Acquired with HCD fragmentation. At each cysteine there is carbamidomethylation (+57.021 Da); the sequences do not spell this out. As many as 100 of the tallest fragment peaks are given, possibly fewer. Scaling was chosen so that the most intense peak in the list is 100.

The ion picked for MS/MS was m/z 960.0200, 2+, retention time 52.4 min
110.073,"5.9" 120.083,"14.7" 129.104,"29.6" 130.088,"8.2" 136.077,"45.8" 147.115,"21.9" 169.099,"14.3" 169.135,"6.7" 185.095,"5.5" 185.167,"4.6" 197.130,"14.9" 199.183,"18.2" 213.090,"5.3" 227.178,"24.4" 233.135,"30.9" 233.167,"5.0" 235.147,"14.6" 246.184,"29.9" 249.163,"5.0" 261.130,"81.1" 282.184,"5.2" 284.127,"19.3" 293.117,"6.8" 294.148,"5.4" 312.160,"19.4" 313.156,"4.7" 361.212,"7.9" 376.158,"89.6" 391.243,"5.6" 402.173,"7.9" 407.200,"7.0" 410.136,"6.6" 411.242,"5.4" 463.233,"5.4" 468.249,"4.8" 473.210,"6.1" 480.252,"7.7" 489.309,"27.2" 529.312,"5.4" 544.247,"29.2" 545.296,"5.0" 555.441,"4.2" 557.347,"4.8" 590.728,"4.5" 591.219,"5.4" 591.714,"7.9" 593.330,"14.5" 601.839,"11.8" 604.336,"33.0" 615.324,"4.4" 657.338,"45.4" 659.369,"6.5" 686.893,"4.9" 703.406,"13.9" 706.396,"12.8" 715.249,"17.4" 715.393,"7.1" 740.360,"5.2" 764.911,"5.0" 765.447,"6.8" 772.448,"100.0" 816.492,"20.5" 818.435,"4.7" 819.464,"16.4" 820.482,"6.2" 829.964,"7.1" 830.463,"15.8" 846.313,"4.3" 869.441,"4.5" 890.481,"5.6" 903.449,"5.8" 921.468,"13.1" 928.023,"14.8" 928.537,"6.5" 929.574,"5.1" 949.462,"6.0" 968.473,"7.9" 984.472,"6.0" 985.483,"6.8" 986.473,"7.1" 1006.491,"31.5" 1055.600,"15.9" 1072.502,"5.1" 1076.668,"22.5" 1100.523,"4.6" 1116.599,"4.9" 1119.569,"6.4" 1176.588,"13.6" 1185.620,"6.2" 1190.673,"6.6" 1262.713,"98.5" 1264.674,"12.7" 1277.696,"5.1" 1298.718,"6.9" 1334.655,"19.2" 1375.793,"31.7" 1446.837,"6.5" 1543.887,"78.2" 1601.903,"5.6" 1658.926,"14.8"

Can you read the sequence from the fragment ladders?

The precursor is at m/z 960.0200, its charge is 2+, and its neutral mass is 1918.025 Da.

The y series goes from the C-terminus, and its starting value is water plus a proton (19.018):
y1 147.115: +128.097 = K
y2 246.184: +99.069 = V
y3 361.212: +115.028 = D
y4 489.309: +128.097 = K
y5 604.336: +115.027 = D
y6 703.406: +99.070 = V
y7 816.492: +113.086 = L/I
y8 929.574: +113.082 = L/I
y(n) 1262.713: +333.139 = a gap that could be F + W
y(n) 1375.793: +113.080 = L/I
y(n) 1446.837: +71.044 = A
y(n) 1543.887: +97.050 = P
y(n) 1658.926: +115.039 = D
From the last y ion up to MH+: 260.11 = a gap that could be L/I + M(+15.99), or P + Y

Start at 1.007 (a proton) and follow the b series from the N-terminus:
b2 261.130: +260.123 = a gap that could be L/I + M(+15.99), or P + Y
b3 376.158: +115.028 = D
b4 473.210: +97.052 = P
b5 544.247: +71.037 = A
b6 657.338: +113.091 = L/I

What the steps support is [260.123]DPAL[333.139]LLVDKDVK; they leave the rest open. L stands for leucine or isoleucine, which have the same mass.

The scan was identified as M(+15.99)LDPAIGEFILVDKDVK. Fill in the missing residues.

M(+15.99)L accounts for the 260.123 gap (calc. 260.119).
GEF accounts for the 333.139 gap (calc. 333.132).
Its calculated mass is 1918.012 Da, and the precursor gives 1918.025.

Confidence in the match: firm, 99%
Annotated peaks: 772.448 y(14)²⁺ | 1262.713 y(11) | 376.158 b(3) | 261.130 b(2) | 1543.887 y(14) | 657.338 b(6) | 604.336 y(5) | 1375.793 y(12) | 233.135 a(2) | 246.184 y(2) | 129.104 y(1)-H2O | 544.247 b(5) | 489.309 y(4) | 227.178 IL internal | 147.115 y(1) | 816.492 y(7) | 312.160 b(3)-CH4SO | 284.127 DPA internal | 199.183 IL-CO internal | 197.130 b(2)-CH4SO | 1658.926 y(15) | 928.023 p-CH4SO²⁺ | 120.083 F immonium | 169.099 PA internal | 703.406 y(6) | 130.088 y(1)-NH3 | 361.212 y(3) | 480.252 b(5)-CH4SO | 829.964 y(15)²⁺ | 1446.837 y(13) | 473.210 b(4) | 185.095 DP-CO internal | 213.090 DP internal | 282.184 PAI internal | 929.574 y(8) | 468.249 PAIGE internal | 615.324 PAIGEF internal